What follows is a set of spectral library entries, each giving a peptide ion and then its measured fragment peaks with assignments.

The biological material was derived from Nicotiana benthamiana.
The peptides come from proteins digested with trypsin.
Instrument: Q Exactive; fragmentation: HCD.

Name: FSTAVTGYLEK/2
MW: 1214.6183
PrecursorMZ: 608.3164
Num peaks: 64
155.081 8 int TA-H2O
162.091 10
169.134 6
171.076 10 int ST-H2O
171.112 6 int AV
173.091 17 int TA
173.128 7 int VT-CO
175.119 16
183.148 8
185.164 10
187.144 23
189.086 8 int ST
189.102 6
197.128 12
199.180 7
201.123 13 int VT
207.112 38 a2
211.143 8
215.138 21 int LE-CO
217.081 11
217.097 11 b2-H2O
226.117 7
235.106 17 b2
240.133 7
242.112 9
243.133 9 int LE
244.165 11
248.160 6
254.149 11 int TAV-H2O
258.144 11 y2-H2O
272.161 6 int TAV
276.154 12 y2
300.132 6
312.156 8
318.145 32 b3-H2O
322.138 10 int TGY
334.175 6 int GYL
373.253 6
389.181 9 b4-H2O
389.237 16 y3
392.258 7
435.223 7 int TGYL
482.258 16 y9-H2O^2+
536.270 5
545.263 6
552.301 12 y4
572.295 8
573.291 9
573.371 15
591.305 6 y5-H2O
686.451 7
710.368 100 y6
783.504 68
807.467 7
809.438 67 y7
880.472 54 y8
884.559 12
885.556 14
959.539 13
981.522 44 y9
999.582 37
1068.549 25 y10
1100.636 9
1102.620 6
Conf.: confident, 99%

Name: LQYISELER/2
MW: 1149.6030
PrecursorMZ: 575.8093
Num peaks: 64
157.133 4
171.112 4
172.072 6
173.092 4
173.128 4 int IS-CO
175.119 22 y1
183.149 5
185.164 4
186.123 9
187.071 4
187.144 4
197.128 5
199.180 4
200.139 5
201.124 8 int IS
207.112 5
208.096 6
211.143 5
214.154 4 a2
215.138 5
225.123 13 b2-NH3
228.133 5
234.123 8
242.149 38 b2
244.164 5
246.155 9
249.159 6
262.118 6
319.171 14
349.149 6
391.199 4
405.214 10 b3
417.246 5 y3
418.241 16
430.171 4
470.263 15
510.259 7 y8-H2O^2+
546.285 4 y4
558.313 23
581.304 11
583.343 6
633.319 39 y5
652.342 6
657.295 7
698.374 7
727.370 5
746.404 33 y6
767.374 5
774.443 8
775.436 5
781.390 4
810.891 4
838.414 4
868.481 8
885.419 4
887.528 5
888.526 5
891.445 4
892.447 5 y7-NH3
907.459 4
909.466 100 y7
950.492 5
1020.497 12 y8-NH3
1037.525 5 y8
Conf.: confident, 99%

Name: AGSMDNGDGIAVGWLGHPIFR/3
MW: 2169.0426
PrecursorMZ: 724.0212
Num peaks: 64
159.091 34 imm W
169.133 7
171.077 10
171.112 8 int GI
173.128 10
175.119 17 y1
191.084 12 int SM-CO
197.128 6
198.087 12 b3-H2O
201.124 11
213.087 6
216.097 37 b3
219.080 7 int SM
230.076 6 int DN
242.150 9 int GIA
244.108 6 int GW
251.103 6
253.130 10
271.140 16
279.097 9
322.186 8 y2
331.177 8
334.107 7 int SMD
348.117 8
420.247 9 y7^2+
462.165 9 b5
513.290 11 y8^2+
523.283 7
532.324 79 y4
541.799 20 y9^2+
555.211 6
591.335 16 y10^2+
607.320 6
626.851 30 y11^2+
642.340 10
642.833 7
669.385 18 y5
685.353 7
703.361 12
711.905 12 y13^2+
712.410 15 y13^2+ isotope
726.403 77 y6
736.361 11
769.415 6 y14^2+
769.916 7 y14^2+ isotope
789.427 9
797.933 10 y15^2+
798.433 15 y15^2+ isotope
816.456 12
839.487 45 y7
849.446 26
854.951 8 y16^2+
863.440 11
903.953 10 y17-NH3^2+
912.459 16 y17^2+
972.519 12
976.518 7
978.492 6
1025.574 19 y8
1045.565 13
1082.586 100 y9
1181.655 31 y10
1186.605 10
1252.691 43 y11
Conf.: confident, 99%

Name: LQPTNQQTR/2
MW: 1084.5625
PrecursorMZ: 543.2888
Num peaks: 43
158.092 1 y1-NH3
171.112 3 int PT-CO
175.118 5 y1
185.165 2
199.107 3 int PT
208.096 4
214.155 1 a2
216.097 1 int TN
216.679 1
225.123 10 b2-NH3
235.143 3
242.150 16 b2
244.165 4
262.151 2
276.167 1 y2
303.056 1
313.153 1 int PTN
315.204 2
326.529 1
353.085 1
392.193 2
400.706 1
404.146 2
404.227 1 y3
414.206 2 y7-NH3^2+
422.717 23 y7^2+
422.770 2
477.742 3 y8-H2O^2+
500.201 2
524.696 2
532.283 3 y4
569.268 1 int PTNQQ
644.320 2
646.326 8 y5
747.370 11 y6
757.362 2
758.356 1
783.387 1
800.406 2
826.417 2 y7-H2O
827.404 5 y7-NH3
844.426 100 y7
845.591 2
Conf.: confident, 99%

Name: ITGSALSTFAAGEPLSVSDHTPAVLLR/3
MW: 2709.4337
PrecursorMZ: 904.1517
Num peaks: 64
175.118 30 y1
183.148 25
187.143 20 a2
201.122 17 int LS
215.139 21 b2
226.118 17
232.139 17
254.149 26 b3-H2O
260.087 27
299.134 32
310.159 37
317.144 26 int TGSA
329.192 100
402.233 27 a5
412.218 32 b5-H2O
430.229 49 b5
525.307 16 b6-H2O
539.330 96
543.315 18 b6
608.320 24
668.446 63 y6
679.376 25
752.927 100 y14^2+
769.480 16 y7
780.359 19
811.886 25
833.463 15
840.480 55
845.951 50 y16^2+
847.433 21
872.415 16
881.480 69 y17^2+
906.549 25 y8
916.998 75 y18^2+
990.534 52 y19^2+
993.480 22
1021.552 19
1024.428 22
1041.050 52 y20^2+
1066.548 23
1075.552 16 y21-H2O^2+
1080.522 34
1084.575 86 y21^2+
1088.407 37
1089.426 17
1108.610 67 y10
1141.106 22 y22^2+
1157.599 18
1176.613 21 y23^2+
1181.575 52
1183.557 20
1201.501 29
1202.489 20
1206.569 16
1207.682 23 y11
1230.653 18
1248.665 17 y25^2+
1269.591 15
1294.694 27 y12
1435.604 20
1504.845 97 y14
1690.893 18 y16
1691.897 24 y16 isotope
1761.966 18 y17
Conf.: confident, 99%

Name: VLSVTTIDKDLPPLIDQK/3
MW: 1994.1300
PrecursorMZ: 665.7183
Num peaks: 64
159.112 12 int SV-CO
185.092 8 int TT-H2O
185.165 93 a2
187.108 11 int SV
197.128 12 int TI-H2O
201.123 15 int LS
203.102 8 int TT
213.159 41 b2
215.139 23 int TI
239.094 8
243.133 11
251.102 8
257.160 12 y2-H2O
258.144 22 y2-NH3
275.171 27 y2
282.180 26 b3-H2O
283.111 12
300.192 13 b3
353.182 9
355.069 14
357.213 10 y6^2+
359.027 61
371.191 14
390.197 23 y3
397.207 8
405.738 31 y7^2+
409.209 8
429.088 17
439.255 7 int PLID
484.234 22
503.284 12 y4
536.308 23 int PPLID
556.261 8
560.277 12
574.273 7
585.332 11
597.325 10
637.346 7
706.393 10
713.418 47 y6
725.382 16
787.423 9
798.943 18 y14^2+
809.441 12
810.470 100 y7
836.414 10
854.424 57
860.432 20
891.993 56 y16^2+
916.488 14
917.496 18
923.558 13 y8
948.535 14 y17^2+
967.508 9
973.520 31
1022.552 20
1030.591 15
1038.585 14 y9
1072.585 26 b10
1166.671 7 y10
1167.659 8 b11-H2O
1185.659 15
1281.703 21 y11
1394.791 8 y12
Conf.: confident, 99%